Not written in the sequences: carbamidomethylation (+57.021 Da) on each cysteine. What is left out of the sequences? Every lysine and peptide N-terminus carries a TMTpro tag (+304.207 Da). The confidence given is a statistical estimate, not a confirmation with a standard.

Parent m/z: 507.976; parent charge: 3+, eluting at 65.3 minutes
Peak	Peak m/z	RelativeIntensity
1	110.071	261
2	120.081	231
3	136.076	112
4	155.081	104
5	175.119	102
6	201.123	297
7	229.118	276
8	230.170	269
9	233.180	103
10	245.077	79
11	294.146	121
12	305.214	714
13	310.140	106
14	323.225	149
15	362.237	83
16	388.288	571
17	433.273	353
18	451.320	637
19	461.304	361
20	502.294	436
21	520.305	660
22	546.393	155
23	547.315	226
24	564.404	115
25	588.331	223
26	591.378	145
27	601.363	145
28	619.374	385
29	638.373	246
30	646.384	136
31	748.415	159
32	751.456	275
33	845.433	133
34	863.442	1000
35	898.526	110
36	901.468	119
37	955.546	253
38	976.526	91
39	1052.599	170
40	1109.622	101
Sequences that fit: none found

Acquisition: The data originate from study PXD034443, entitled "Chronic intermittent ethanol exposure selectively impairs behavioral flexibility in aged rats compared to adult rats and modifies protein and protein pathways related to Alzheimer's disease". The sample is from Rattus norvegicus. Conditions of this sample: material: hippocampus; time: young adult (8 weeks old at start); tmt mix: ethanol gavage and water gavage rats; fraction: 24. Cleaved with trypsin. The data come from Q Exactive HF.